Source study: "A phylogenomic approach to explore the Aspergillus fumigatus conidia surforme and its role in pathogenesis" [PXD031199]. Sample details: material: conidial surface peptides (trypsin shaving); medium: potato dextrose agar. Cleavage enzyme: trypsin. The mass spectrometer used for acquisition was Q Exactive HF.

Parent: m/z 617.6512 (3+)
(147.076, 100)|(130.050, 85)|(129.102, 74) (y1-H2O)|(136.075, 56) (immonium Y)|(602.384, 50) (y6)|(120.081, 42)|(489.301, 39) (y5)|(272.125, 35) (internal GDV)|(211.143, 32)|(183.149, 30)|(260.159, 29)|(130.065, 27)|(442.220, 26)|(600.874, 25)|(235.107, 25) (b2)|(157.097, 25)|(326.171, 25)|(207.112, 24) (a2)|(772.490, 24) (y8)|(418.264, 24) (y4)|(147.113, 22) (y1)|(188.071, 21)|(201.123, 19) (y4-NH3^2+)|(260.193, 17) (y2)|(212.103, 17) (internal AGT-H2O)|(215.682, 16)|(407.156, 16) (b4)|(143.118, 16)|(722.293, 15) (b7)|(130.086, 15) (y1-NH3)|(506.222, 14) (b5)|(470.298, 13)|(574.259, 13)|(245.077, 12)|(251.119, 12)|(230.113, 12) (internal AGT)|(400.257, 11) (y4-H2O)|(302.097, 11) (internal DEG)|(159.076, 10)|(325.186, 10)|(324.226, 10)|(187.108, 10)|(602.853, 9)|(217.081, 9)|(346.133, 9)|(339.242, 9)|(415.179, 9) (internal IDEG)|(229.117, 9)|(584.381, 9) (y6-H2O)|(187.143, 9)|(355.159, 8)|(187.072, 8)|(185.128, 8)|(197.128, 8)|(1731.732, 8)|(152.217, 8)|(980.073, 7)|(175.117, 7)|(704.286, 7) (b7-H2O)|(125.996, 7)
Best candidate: YAGDVTDIDEGILAGTLK
P(correct): 99%
Formula: C81H131N19O30
Theoretical neutral mass: 1849.9309 Da
Precursor error: +0.5 ppm
Share of listed intensity explained: 43%
Backbone bonds with an ion: 10 of 17
Residues whose order the peaks leave open: Y1-A2, G3-D4, T6-D7, I8-E10, G11-I12, G15-T16